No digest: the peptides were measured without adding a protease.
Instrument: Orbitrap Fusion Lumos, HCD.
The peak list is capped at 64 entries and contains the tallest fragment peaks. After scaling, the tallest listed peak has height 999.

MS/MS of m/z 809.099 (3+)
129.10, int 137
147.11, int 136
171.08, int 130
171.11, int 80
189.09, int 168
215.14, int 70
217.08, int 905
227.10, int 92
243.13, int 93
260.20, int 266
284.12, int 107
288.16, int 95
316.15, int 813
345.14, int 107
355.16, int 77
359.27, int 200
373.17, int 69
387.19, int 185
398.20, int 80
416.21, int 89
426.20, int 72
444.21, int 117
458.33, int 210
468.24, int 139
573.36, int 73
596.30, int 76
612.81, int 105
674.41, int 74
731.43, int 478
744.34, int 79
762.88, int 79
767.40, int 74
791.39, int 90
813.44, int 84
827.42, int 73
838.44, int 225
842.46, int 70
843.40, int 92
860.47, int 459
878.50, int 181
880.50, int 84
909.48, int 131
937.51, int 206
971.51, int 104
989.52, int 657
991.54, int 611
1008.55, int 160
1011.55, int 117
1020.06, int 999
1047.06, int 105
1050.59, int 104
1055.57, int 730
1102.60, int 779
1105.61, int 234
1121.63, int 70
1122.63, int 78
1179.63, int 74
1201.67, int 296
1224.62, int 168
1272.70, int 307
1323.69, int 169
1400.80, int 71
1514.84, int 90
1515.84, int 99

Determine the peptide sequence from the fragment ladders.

Converting the precursor at m/z 809.099 (3+) to neutral mass gives 2424.275 Da.

y series, read from the C-terminus, beginning at water plus a proton (19.018):
y1 147.11: +128.09 = K
y2 260.20: +113.09 = L/I
y3 359.27: +99.07 = V
y4 458.33: +99.06 = V
y5 573.36: +115.03 = D
y6 674.41: +101.05 = T
y7 731.43: +57.02 = G
y8 860.47: +129.04 = E
y9 989.52: +129.05 = E
y10 1102.60: +113.08 = L/I
y11 1201.67: +99.07 = V
y12 1272.70: +71.03 = A
y13 1400.80: +128.10 = K
y14 1514.84: +114.04 = N
Spacing between the final y ion and MH+: 910.44 = residues not identified by this step

b ladder, starting at 1.007 for a proton, read from the N-terminus:
b2 217.08: +216.07 = a gap consistent with D + T, or E + S
b3 316.15: +99.07 = V
b4 387.19: +71.04 = A
b5 444.21: +57.02 = G
b? 1224.62: +780.41 = residues not identified by this step
b? 1323.69: +99.07 = V

b 444.21 plus y 1514.84 differs from the neutral mass plus two protons by 467.24 = residues not identified by this step

These steps get as far as {216.07}VAG{467.24}NKAVLEEGTDVVLK, leaving the gaps open. Mass does not tell L from I, so L stands for either.

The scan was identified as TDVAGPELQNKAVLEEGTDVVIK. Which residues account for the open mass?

216.07 = TD (calculated 216.075)
467.24 = PELQ (calculated 467.238)
Peptide mass: 2424.275 Da (calculated).

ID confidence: 99%
Marked peaks: 147.11 y1 +K, 260.20 y2 +I, 359.27 y3 +V, 458.33 y4 +V, 573.36 y5 +D, 674.41 y6 +T, 731.43 y7 +G, 860.47 y8 +E, 989.52 y9 +E, 1102.60 y10 +L, 1201.67 y11 +V, 1272.70 y12 +A, 1400.80 y13 +K, 1514.84 y14 +N, 878.50 y16^2 +LQ, 991.54 y18^2 +PE, 1020.06 y19^2 +G, 1055.57 y20^2 +A, 217.08 b2 +TD, 316.15 b3 +V, 387.19 b4 +A, 444.21 b5 +G, 1224.62 b12, 612.81 b12^2, 1323.69 b13 +V, 129.10 y1-18, 842.46 y8-18, 971.51 y9-18, 813.44 y15-17^2, 1011.55 y19-17^2, 1047.06 y20-17^2, 426.20 b5-18, 189.09 a2, 288.16 a3, 416.21 a5, 171.11 int. VA, 215.14 int. EL-28, 227.10 int. PE, 243.13 int. EL, 284.12 int. GPE, 355.16 int. AGPE, 373.17 int. GTDV, 468.24 int. PELQ, 1515.84 y14 iso1